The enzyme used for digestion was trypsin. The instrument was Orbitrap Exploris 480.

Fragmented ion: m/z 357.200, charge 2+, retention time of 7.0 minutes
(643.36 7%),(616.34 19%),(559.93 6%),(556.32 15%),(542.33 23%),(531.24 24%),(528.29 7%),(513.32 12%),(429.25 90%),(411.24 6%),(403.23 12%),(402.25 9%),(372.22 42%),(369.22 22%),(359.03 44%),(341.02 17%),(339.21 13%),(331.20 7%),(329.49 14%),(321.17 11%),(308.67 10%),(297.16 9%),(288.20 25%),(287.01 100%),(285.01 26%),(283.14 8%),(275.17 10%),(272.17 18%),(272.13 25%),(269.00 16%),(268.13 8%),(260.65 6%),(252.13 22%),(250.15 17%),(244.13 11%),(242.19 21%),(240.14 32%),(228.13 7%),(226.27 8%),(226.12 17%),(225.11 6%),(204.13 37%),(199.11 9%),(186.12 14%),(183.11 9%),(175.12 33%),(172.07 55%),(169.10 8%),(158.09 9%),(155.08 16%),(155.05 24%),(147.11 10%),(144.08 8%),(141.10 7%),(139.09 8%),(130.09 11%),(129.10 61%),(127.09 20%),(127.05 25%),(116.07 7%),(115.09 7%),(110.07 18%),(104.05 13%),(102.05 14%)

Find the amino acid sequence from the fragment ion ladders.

From precursor m/z 357.200 and charge 2+, the neutral mass comes to 712.385 Da.

The y series goes from the C-terminus, and its starting value is water plus a proton (19.018):
y1 147.11: +128.09 = K
y2 204.13: +57.02 = G
y3 275.17: +71.04 = A
y4 372.22: +97.05 = P
y5 429.25: +57.03 = G
y6 542.33: +113.08 = L/I
Beyond the last y ion, up to the whole peptide (MH+): 171.06 = possibly G + N

That gives [gap 171.06]LGPAGK; these steps do not settle the rest. Each L may be isoleucine.

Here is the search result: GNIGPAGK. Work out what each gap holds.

171.06 = GN (calculated 171.064)
Calculated mass 712.387 Da; observed 712.385 Da.

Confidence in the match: high, 99%
Matched peaks:
129.10: y1-H2O
130.09: y1-NH3
144.08: a2
147.11: y1
155.05: b2-NH3
172.07: b2
186.12: y2-H2O
204.13: y2
226.12: int GPA
268.13: b3-NH3
275.17: y3
283.14: int GPAG
339.21: int IGPA
372.22: y4
429.25: y5
542.33: y6